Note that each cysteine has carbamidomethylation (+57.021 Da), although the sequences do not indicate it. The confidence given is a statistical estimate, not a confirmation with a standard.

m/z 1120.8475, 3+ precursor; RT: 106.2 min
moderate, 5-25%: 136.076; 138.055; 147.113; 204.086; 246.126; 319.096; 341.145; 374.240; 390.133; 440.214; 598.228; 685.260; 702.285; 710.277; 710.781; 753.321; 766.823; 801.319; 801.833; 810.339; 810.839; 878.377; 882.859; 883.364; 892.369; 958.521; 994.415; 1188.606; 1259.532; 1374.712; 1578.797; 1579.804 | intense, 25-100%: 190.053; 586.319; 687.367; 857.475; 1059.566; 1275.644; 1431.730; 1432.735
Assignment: [Acetyl]-M[Oxidation]EAAHSKSTEECLSYFGVSETTGLTPDQVK (99%)
Calculated mass: 3359.5174 Da | Organism: Mus musculus | Precursor neutral mass: 3359.521 Da | Order not fixed by the main ion series: A4-H5, K7-C12, G23-L24, P26-D27, Q28-V29
Peak labels: immonium Y = 136.08, y1 = 147.11, b1 = 190.05, b2 = 319.10, internal-PDQ = 341.15, y3 = 374.24, b3 = 390.13, internal-PDQV = 440.21, y5 = 586.32, b5 = 598.23, b6 = 685.26, y6 = 687.37, b12 2+ = 710.28, b12 2+ isotope = 710.78, b13 2+ = 766.82, b14 2+ = 810.34, b14 2+ isotope = 810.84, y8 = 857.48, b15-H2O 2+ = 882.86, b8-NH3 = 883.36, y9 = 958.52, y10 = 1059.57, y11 = 1188.61, y12 = 1275.64, y13 = 1374.71, y14 = 1431.73, y14 isotope = 1432.74, y15 = 1578.80, y15 isotope = 1579.80

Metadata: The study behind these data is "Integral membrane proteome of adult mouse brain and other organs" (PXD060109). Biological source: Mus musculus. Experimental condition: genotype: wild type; material: skeletal muscle; extract: integral membrane fraction (carbonate-extracted); time: adult. Peptides were generated by digestion with trypsin.